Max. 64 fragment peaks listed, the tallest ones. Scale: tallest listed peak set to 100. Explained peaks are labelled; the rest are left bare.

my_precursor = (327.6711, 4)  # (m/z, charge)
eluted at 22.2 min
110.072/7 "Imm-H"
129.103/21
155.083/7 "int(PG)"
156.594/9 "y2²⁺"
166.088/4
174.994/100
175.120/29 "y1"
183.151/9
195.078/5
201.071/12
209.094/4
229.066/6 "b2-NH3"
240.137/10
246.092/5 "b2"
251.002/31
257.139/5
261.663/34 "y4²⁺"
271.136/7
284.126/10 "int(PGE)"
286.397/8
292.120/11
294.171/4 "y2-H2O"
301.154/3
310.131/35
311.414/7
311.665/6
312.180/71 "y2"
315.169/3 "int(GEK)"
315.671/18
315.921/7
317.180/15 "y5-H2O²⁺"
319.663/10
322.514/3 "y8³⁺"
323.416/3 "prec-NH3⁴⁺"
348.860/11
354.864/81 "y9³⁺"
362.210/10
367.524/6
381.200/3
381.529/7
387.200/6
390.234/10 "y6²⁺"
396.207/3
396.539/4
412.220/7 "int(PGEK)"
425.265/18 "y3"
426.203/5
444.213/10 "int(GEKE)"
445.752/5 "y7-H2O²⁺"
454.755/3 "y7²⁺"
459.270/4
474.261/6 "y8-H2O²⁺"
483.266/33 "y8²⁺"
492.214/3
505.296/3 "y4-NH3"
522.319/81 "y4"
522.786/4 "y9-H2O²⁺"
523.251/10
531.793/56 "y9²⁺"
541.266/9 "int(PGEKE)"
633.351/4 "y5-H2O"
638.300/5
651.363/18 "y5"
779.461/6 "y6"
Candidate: MNPGEKEPIHR
Posterior probability: 99%
Alternatives: nothing close
Error: +7.7 ppm; Share of listed intensity explained: 59%; Bonds covered: 9 of 10; Source protein: Biorientation of chromosomes in cell division protein 1-like 1 (BOD1L1, Q8NFC6); Residues: 1216-1226; Organism: Homo sapiens; Measured neutral mass: 1306.655 Da

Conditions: This one is from Homo sapiens. Protease for the digest: trypsin. These are HCD spectra.